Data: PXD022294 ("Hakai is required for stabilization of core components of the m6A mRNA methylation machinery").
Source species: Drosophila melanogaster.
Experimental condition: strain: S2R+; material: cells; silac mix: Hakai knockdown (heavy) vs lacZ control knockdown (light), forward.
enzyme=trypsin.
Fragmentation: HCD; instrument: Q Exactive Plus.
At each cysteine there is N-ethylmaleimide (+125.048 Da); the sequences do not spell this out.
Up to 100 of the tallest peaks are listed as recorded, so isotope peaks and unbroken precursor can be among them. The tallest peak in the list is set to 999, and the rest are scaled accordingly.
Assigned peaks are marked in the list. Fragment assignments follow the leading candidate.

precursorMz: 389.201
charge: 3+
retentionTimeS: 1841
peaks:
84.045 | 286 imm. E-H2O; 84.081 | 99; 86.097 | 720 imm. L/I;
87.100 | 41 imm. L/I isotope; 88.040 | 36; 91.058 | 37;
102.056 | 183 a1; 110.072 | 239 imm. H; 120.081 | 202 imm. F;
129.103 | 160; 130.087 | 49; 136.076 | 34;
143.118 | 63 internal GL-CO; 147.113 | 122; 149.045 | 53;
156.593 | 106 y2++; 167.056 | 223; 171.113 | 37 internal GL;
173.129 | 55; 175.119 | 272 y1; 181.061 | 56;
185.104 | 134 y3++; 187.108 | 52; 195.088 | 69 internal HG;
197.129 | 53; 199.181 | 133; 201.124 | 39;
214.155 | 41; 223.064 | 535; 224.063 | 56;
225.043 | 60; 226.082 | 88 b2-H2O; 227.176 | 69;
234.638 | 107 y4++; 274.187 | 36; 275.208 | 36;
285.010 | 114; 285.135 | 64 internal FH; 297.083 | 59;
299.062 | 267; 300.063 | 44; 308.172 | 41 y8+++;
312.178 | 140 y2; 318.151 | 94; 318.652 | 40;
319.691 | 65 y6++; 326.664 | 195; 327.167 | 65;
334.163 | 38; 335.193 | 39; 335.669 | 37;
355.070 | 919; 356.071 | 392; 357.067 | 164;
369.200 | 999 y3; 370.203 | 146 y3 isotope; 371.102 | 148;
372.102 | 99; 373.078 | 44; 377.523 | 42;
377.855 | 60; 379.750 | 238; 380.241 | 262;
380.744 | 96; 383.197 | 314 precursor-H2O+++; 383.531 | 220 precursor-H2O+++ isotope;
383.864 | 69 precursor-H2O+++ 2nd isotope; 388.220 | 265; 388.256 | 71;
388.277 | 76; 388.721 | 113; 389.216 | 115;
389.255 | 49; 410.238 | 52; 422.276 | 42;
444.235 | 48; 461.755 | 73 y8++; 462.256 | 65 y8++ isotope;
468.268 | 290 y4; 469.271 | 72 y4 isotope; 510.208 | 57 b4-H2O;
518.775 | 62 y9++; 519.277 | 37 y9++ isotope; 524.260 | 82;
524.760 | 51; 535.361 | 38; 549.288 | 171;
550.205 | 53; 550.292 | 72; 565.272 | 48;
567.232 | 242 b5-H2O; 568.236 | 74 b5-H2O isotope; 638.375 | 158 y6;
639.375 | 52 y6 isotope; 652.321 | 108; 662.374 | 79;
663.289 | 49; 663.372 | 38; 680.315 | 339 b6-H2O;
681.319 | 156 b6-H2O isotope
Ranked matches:
- ENFHGLVGHR, 99%
Explained intensity: 47%
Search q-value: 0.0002
Order not shown by the fragments: F3-H4, G5-L6